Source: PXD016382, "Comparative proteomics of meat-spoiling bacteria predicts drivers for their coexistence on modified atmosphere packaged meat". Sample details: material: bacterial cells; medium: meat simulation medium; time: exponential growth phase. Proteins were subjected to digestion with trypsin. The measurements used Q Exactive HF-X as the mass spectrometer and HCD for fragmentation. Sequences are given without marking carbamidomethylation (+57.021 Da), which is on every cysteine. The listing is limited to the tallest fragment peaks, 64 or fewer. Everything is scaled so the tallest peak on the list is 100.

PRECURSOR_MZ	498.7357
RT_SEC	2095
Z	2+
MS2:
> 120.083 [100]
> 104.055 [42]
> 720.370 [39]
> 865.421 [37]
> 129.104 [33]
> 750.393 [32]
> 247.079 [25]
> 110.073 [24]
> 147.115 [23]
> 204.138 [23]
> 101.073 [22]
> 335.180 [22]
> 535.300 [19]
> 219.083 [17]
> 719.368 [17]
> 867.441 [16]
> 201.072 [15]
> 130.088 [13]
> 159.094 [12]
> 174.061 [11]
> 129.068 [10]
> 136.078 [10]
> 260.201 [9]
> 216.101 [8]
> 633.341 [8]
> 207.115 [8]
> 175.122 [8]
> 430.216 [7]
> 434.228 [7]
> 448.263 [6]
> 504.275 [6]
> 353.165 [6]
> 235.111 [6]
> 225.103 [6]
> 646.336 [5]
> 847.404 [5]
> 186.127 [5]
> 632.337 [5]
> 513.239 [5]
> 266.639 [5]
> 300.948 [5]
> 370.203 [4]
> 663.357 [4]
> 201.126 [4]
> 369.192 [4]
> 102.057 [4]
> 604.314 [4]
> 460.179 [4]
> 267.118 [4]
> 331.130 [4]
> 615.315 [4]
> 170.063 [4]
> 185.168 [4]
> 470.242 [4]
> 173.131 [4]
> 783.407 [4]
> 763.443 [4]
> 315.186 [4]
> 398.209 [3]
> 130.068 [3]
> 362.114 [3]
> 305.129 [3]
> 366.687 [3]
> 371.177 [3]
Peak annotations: 101.073 (imm Q); 104.055 (imm M); 129.104 (y1-H2O+); 130.088 (y1-NH3+); 147.115 (y1+); 186.127 (y2-H2O+); 204.138 (y2+); 219.083 (a2+); 247.079 (b2+); 331.130 (internal-DSQ); 335.180 (y3+); 448.263 (y4+); 535.300 (y5+); 646.336 (y6-NH3+); 663.357 (y6+); 750.393 (y7+); 847.404 (y8-H2O+); 865.421 (y8+)
Candidate peptides:
1. MDSQSLMGK 99%
Modifications: none
Formula: C39H69N11O15S2
Calculated monoisotopic mass: 995.4416 Da
From protein: Glycerate 2-kinase (garK, A0A1D2L5K2)
Location: 289-297
Organism: Brochothrix thermosphacta
Residues whose order the peaks leave open: none